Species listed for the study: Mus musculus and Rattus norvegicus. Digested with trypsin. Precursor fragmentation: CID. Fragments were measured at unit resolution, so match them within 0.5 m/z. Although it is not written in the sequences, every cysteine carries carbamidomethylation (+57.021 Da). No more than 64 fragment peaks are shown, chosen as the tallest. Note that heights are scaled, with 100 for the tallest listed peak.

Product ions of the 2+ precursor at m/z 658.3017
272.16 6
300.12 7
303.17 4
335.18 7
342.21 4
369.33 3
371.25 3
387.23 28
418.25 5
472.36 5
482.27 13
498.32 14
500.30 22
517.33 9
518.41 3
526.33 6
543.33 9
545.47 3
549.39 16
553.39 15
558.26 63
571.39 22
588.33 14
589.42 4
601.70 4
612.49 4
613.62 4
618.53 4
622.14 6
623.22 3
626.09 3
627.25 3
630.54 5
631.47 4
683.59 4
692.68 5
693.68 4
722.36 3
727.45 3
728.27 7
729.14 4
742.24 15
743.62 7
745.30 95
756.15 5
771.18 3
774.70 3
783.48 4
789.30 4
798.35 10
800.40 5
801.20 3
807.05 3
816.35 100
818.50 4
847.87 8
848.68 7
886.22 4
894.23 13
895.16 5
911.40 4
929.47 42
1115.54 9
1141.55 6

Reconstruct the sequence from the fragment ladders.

Since the precursor at m/z 658.3017 has charge 2+, its neutral mass is 1314.589 Da.

y series | from C-terminus | start H2O + H+ (19.018):
y2 335.18: +316.16 = perhaps C(+57.02) + R (order unknown)
y3 498.32: +163.14 = Y
y5 745.30: +246.98 = perhaps C(+57.02) + S (order unknown)
y6 816.35: +71.05 = A
y7 929.47: +113.12 = L/I
y8 1115.54: +186.07 = W
From the last y ion up to MH+: 200.06 = perhaps A + E, or L/I + S, or T + V (order unknown)

The b series is read from the N-terminus and starts from a proton (1.007):
b? 387.23: +386.22 = an unassigned stretch
b? 500.30: +113.07 = L/I
b? 571.39: +71.09 = A
b? 818.50: +247.11 = perhaps C(+57.02) + S (order unknown)
b? 1141.55: +323.05 = perhaps C(+57.02) + Y, or H + W (order unknown)
From: last b ion; to: whole peptide (MH+ - H2O); difference: 156.04 = R

b 1141.55 plus y 335.18 differs from the neutral mass plus two protons by 160.13 = C(+57.02)

These singly charged ions give only part of the sequence: [gap 200.06]WLA[gap 247.11]YCR. L stands for leucine or isoleucine, which have the same mass.

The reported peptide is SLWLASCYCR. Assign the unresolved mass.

SL accounts for the 200.06 gap (calc. 200.116).
SC[Carbamidomethyl] accounts for the 247.11 gap (calc. 247.063).
Peptide mass: 1314.585 Da (calculated).

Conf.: almost certain, 99%
Assigned peaks:
mz,ion
335.18,y2
498.32,y3
745.30,y5
816.35,y6
929.47,y7
1115.54,y8
558.26,y8++
387.23,b3
500.30,b4
571.39,b5
818.50,b7
1141.55,b9
728.27,y5-NH3
798.35,y6-H2O
911.40,y7-H2O
549.39,y8-H2O++
369.33,b3-H2O
482.27,b4-H2O
553.39,b5-H2O
800.40,b7-H2O
472.36,a4
543.33,a5
729.14,y5-NH3 iso1